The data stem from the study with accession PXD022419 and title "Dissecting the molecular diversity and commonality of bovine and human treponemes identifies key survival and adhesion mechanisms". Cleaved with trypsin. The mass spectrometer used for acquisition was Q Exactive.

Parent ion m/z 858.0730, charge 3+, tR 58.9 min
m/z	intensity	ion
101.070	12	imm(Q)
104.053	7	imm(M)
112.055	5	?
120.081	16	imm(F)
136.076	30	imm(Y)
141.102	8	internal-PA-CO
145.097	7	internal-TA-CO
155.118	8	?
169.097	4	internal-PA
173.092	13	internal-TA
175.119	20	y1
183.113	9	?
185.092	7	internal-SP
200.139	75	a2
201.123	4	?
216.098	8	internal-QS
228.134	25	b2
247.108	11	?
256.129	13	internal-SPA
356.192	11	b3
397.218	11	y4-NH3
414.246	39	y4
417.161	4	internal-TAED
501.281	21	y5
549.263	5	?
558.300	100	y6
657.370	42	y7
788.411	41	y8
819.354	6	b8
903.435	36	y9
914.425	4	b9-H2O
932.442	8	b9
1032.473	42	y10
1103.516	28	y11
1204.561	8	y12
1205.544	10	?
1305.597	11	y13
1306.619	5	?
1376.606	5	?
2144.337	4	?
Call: NIQSGFDGIYTATTAEDMVGSPAAR (99%)
Modifications: none; Formula: C109H170N30O40S; Observed mass: 2571.197 Da; Stretches of unproven order: N1-I2, S4-G8, Y10-A12, P22-A24